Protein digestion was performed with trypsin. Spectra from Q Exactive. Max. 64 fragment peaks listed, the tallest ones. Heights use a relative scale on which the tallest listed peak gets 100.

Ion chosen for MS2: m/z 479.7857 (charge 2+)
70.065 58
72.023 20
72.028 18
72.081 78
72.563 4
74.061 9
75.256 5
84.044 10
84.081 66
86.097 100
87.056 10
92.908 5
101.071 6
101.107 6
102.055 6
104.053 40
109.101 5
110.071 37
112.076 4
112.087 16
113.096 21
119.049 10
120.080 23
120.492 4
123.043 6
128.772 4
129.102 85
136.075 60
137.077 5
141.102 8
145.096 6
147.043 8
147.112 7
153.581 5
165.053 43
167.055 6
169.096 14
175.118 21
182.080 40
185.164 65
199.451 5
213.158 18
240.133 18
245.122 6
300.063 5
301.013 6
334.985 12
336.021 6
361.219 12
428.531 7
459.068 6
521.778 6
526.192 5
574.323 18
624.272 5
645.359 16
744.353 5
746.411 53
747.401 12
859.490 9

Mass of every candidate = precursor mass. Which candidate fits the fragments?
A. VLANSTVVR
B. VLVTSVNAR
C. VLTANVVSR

C

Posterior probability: 0.99
Ions assigned: y_1 at 175.118, y_3 at 361.219, y_5 at 574.323, y_6 at 645.359, y_7 at 746.411, y_8 at 859.490, b_2 at 213.158, y_2-NH3 at 245.122, a_2 at 185.164, V immonium at 72.081, T immonium at 74.061, L/I immonium at 86.097, N immonium at 87.056, R-NH3 immonium at 112.087